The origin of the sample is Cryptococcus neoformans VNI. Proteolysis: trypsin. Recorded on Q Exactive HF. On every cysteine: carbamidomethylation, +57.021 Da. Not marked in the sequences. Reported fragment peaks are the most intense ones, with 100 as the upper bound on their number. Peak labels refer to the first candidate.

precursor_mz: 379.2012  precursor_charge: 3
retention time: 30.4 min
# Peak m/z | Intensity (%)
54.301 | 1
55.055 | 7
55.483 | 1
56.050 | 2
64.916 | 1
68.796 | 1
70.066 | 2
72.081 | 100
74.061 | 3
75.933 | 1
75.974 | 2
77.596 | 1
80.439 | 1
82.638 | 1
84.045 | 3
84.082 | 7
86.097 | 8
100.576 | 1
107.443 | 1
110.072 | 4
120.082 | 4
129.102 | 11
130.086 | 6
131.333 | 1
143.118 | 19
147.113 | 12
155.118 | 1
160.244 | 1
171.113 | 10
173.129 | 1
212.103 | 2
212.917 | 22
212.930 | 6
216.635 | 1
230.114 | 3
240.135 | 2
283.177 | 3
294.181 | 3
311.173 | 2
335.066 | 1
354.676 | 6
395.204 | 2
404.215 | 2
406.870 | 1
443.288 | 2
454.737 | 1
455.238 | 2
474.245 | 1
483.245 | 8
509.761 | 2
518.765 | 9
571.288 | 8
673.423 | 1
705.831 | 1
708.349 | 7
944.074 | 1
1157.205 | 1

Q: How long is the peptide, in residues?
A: 11 amino acid residues.

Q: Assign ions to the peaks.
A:
147.113 → y1 +K
74.061 → y1²⁺
294.181 → y2 +F
571.288 → y5 +GGY
708.349 → y6 +H
354.676 → y6²⁺
404.215 → y7²⁺ +V
454.737 → y8²⁺ +T
483.245 → y9²⁺ +G
518.765 → y10²⁺ +A
171.113 → b2 +VA
129.102 → y1-H2O
130.086 → y1-NH3
474.245 → y9-H2O²⁺
509.761 → y10-H2O²⁺
311.173 → b4-H2O
143.118 → a2
212.103 → int. AGT-H2O
230.114 → int. AGT
395.204 → int. GTVH
72.081 → immonium V
84.082 → immonium K-NH3
110.072 → immonium H
120.082 → immonium F

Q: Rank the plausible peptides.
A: VAGTVHGGYFK - 0.99

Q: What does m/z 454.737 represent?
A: It is y8²⁺ at m/z 454.737: the last 8 residues (TVHGGYFK), charge 2+.

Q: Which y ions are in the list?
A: y1, y2, y5, y6, y7, y8, y9 and y10.

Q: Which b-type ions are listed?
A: b2.